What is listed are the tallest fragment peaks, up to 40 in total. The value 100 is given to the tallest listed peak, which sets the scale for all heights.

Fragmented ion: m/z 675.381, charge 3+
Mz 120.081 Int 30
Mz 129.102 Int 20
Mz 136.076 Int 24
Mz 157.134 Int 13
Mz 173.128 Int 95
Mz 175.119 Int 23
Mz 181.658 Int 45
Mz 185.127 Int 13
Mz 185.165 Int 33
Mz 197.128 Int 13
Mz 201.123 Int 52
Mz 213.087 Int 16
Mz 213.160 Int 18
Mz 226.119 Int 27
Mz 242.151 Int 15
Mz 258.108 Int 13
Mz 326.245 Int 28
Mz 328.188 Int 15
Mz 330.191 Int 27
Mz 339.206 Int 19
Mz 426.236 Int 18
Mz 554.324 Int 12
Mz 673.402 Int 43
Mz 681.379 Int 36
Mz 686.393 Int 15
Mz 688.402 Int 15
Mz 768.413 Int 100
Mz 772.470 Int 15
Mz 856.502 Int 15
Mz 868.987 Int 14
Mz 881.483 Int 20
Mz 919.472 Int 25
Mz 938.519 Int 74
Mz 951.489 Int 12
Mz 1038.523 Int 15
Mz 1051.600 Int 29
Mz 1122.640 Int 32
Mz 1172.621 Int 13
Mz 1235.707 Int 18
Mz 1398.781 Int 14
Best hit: TVSPQLYIALGISGAIQHR - confident, 99%
Calculated monoisotopic mass: 2023.1215 Da | Backbone bonds with an ion: 11 of 18 | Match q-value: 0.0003 | Protein: Electron transfer flavoprotein subunit alpha (etfA, P9WNG9) | Position in protein: 252-270
Identified fragments: y1 175.119, y6 681.379, y7 768.413, y8 881.483, y9 938.519, y10 1051.600, y11 1122.640, y12 1235.707, y13 1398.781, y16++ 868.987, b2 201.123, a2 173.128, int. IA-CO 157.134, int. IA 185.127, int. PQ 226.119, int. QL 242.151, int. SPQL 426.236, imm Y 136.076

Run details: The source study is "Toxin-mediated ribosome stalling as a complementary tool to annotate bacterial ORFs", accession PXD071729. The sample comes from Mycobacterium tuberculosis H37Rv. The proteins had been digested by trypsin. What were the spectra measured on? Orbitrap Eclipse.